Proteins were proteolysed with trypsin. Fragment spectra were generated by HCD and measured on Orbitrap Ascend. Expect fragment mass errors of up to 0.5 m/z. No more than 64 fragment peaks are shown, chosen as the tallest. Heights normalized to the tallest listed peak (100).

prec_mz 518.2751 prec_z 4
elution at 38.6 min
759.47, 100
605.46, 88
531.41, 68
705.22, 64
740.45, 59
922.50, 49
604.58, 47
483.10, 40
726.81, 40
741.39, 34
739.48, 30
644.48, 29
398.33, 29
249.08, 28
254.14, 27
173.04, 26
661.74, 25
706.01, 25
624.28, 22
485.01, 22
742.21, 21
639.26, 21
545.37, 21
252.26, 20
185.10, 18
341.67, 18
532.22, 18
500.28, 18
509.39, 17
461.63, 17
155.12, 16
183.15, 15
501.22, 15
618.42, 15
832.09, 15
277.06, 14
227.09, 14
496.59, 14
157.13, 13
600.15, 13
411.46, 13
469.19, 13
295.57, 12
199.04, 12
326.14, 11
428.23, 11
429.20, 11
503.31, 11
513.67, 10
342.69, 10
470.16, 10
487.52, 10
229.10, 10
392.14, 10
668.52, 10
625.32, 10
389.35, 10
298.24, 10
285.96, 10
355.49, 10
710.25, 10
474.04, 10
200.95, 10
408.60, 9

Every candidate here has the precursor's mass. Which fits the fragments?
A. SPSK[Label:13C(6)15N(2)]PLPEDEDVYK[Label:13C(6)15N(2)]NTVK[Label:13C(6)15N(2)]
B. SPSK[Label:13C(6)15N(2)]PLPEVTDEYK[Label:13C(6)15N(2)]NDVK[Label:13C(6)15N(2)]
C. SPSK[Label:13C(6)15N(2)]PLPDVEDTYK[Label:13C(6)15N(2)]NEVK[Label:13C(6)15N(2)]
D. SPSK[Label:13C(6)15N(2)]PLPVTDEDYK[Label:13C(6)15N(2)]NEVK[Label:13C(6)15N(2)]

Option B.

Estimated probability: 99%
Marked peaks:
m/z 155.12: y1
m/z 157.13: a2
m/z 185.10: b2
m/z 254.14: y2
m/z 483.10: y4
m/z 618.42: b6
m/z 726.81: y12(2+) or b13(2+)
m/z 832.09: y14(2+)